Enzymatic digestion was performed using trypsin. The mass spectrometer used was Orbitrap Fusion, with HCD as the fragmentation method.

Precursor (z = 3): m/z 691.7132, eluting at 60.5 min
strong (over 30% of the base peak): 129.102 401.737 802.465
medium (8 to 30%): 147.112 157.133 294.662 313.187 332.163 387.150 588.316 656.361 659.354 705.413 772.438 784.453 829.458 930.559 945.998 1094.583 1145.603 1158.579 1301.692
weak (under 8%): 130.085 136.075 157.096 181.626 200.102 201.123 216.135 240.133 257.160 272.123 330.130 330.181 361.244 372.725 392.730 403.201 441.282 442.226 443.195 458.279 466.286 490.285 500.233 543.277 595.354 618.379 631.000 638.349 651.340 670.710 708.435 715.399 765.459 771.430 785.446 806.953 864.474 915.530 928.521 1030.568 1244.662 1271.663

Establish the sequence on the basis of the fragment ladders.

Precursor record: m/z 691.7132 | charge 3+ | neutral mass 2072.118 Da.

We read the y series from the C-terminus, starting from water plus a proton (19.018):
y1 147.112: +128.094 = K
y3 361.244: +214.132 = a gap consistent with L/I + T
y4 490.285: +129.041 = E
y5 618.379: +128.094 = K
y6 705.413: +87.034 = S
y7 802.465: +97.052 = P
y9 1030.568: +228.103 = a gap consistent with D + L/I, or E + V, or M + P, or N + N
y10 1145.603: +115.035 = D
y11 1244.662: +99.059 = V
y12 1301.692: +57.030 = G
Mass difference, last y ion to MH+: 771.43 = a stretch of undetermined residues

Here is the b series, read from the N-terminus and starting from a proton (1.007):
b2 257.160: +256.153 = a gap consistent with K + Q
b4 441.282: +184.122 = a gap consistent with A + L/I
b5 588.316: +147.034 = M(+15.99)
b6 659.354: +71.038 = A
b7 772.438: +113.084 = L/I
b8 829.458: +57.020 = G
b9 928.521: +99.063 = V
b11 1158.579: +230.058 = a mass that would fit D + D
b12 1271.663: +113.084 = L/I

Joining the ladders at b 1158.579 and y 1030.568: 115.01 = D

So far the sequence reads [gap 256.153][gap 184.122]M(ox)ALGVDDLPSKE[gap 214.132]K, with masses in place of the unread parts. Leu and Ile weigh the same, so both are written L.

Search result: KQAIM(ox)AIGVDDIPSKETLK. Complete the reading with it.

256.153 Da is KQ, whose residues add up to 256.154.
184.122 Da is AI, whose residues add up to 184.121.
214.132 Da is TL, whose residues add up to 214.132.
Peptide mass: 2072.119 Da (calculated).

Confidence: very high
Identified fragments: {"y1-18": 129.102, "y1-17": 130.085, "y1": 147.112, "internal-GV": 157.096, "internal-QA": 200.102, "internal-SK": 216.135, "b2-17": 240.133, "b2": 257.160, "internal-GVD": 272.123, "b5(2+)": 294.662, "internal-QAI": 313.187, "internal-VDD": 330.130, "b6(2+)": 330.181, "internal-AIM(ox)": 332.163, "y3": 361.244, "internal-GVDD": 387.150, "y7-18(2+)": 392.730, "y7(2+)": 401.737, "internal-AIM(ox)A": 403.201, "b4": 441.282, "internal-PSKE": 442.226, "y8(2+)": 458.279, "y4": 490.285, "internal-PSKET": 543.277, "b5": 588.316, "b6-64": 595.354, "y5": 618.379, "internal-PSKETL": 656.361, "b6": 659.354, "y6": 705.413, "b7-64": 708.435, "b8-64": 765.459, "b7": 772.438, "y7-18": 784.453, "y7-17": 785.446, "y7": 802.465, "b8": 829.458, "b9": 928.521, "y9": 1030.568, "b11-64": 1094.583, "y10": 1145.603, "b11": 1158.579, "y11": 1244.662, "b12": 1271.663, "y12": 1301.692}